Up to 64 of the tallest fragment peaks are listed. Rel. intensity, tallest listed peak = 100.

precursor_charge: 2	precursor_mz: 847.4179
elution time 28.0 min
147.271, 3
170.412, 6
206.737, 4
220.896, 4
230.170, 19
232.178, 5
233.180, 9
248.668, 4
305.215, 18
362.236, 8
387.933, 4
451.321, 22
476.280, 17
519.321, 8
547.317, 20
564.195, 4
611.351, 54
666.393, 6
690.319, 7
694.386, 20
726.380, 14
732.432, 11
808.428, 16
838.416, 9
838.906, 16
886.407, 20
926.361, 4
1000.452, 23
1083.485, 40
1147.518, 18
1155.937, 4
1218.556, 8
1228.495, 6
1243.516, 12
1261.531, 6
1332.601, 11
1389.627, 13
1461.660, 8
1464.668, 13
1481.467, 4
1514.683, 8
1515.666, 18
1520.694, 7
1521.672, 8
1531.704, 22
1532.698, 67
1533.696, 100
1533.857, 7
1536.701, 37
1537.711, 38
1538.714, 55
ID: [TMTpro]-GNAFNC[Carbamidomethyl]DC[Carbamidomethyl]K[TMTpro], probability 99%
Mods: a TMTpro tag on the N-terminus, carbamidomethylation on C6, carbamidomethylation on C8 and a TMTpro tag on K9
Elemental formula: C58[13C]14H114N16[15N]4O22S2
Monoisotopic mass: 1692.8209 Da
Matched intensity: 42%
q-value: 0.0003
Fragment ions: 305.215 is tag ion, 362.236 is b1, 451.321 is y1, 476.280 is b2, 519.321 is a3, 547.317 is b3, 611.351 is y2, 666.393 is a4, 694.386 is b4, 726.380 is y3, 808.428 is b5, 838.416 is precursor-H2O^2, 838.906 is precursor-NH3^2, 886.407 is y4, 1000.452 is y5, 1083.485 is b7, 1147.518 is y6, 1218.556 is y7, 1243.516 is b8, 1332.601 is y8

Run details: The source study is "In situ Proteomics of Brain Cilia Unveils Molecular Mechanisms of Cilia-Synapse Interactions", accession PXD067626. In terms of species, the sample is from Mus musculus. Sample details: extract: streptavidin-enriched biotinylated proteins; fraction: fraction 7. Proteolytic enzyme: trypsin. The data were collected using HCD fragmentation.